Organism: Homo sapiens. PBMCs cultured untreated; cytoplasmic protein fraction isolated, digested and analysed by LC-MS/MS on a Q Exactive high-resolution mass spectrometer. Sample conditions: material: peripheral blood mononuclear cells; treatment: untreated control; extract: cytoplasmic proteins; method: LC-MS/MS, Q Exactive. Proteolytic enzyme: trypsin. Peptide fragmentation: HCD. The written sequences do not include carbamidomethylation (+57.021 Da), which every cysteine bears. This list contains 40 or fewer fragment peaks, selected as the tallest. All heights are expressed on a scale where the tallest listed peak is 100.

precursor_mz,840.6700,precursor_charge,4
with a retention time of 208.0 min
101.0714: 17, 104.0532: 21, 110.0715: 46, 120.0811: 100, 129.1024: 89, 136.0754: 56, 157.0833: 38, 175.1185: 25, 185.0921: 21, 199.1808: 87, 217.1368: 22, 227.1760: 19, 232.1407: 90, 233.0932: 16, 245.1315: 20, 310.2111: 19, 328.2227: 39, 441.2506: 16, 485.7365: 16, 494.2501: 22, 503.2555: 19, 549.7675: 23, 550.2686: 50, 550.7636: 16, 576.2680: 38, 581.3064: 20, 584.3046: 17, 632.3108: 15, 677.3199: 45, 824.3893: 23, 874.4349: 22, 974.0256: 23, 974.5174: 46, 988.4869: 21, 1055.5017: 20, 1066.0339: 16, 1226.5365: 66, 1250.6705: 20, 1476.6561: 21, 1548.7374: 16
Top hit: QAERLFENQLVGPESIAHIGDVMFTGTADGR isolated at M+1 [highly likely]
Mods: none
Elemental formula: C145H228N42O48S
Calculated mass: 3357.6412 Da
Matched intensity: 47%
Protein match: Adipocyte plasma membrane-associated protein (APMAP, Q9HDC9)
Residues: 90-120
Precursor neutral mass: 3358.651 Da (M+1 peak)
Residues the ladder does not order: Q1-E7, Q9-I19, G20-M23, G26-D29
Ions assigned: a1 (101.0714) | imm. M (104.0532) | imm. H (110.0715) | imm. F (120.0811) | y1 (175.1185) | y2 (232.1407) | b8-H2O 2+ (485.7365) | b9-H2O 2+ (549.7675) | b9-NH3 2+ (550.2686) | y6 (576.2680) | b5-NH3 (581.3064) | y7 (677.3199) | y8 (824.3893) | b7 (874.4349) | b8 (988.4869) | y12 (1226.5365)